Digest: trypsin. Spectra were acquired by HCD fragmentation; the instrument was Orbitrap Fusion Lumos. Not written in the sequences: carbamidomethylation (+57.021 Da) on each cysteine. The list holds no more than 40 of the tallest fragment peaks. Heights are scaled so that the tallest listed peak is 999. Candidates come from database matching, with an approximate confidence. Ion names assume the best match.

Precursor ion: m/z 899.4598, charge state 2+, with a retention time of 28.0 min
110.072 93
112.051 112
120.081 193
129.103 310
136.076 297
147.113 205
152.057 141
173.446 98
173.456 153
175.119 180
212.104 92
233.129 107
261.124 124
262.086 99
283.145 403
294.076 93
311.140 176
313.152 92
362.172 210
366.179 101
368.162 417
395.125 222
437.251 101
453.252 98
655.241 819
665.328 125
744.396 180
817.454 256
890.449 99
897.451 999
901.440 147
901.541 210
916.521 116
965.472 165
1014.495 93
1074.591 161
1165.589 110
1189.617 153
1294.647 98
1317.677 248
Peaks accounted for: y1 +K at 147.11, y8 at 817.45, y9 +V at 916.52, y11 +GT at 1074.59, y12 +D at 1189.62, y14 +GA at 1317.68, y16 2+ +GL at 744.40, b2 +FY at 311.14, b3 +G at 368.16, y1-H2O at 129.10, a2 at 283.15, precursor-H2O 2+ at 890.45, imm(F) at 120.08, imm(Y) at 136.08
Proposed sequence: FYGLGADGTVGANKNSVK [probable, 90%]
PTMs: none
Elemental formula: C79H124N22O26
Monoisotopic mass: 1796.9057 Da
Mass error: -0.4 ppm
Intensity explained: 40%
Bonds covered: 8 of 17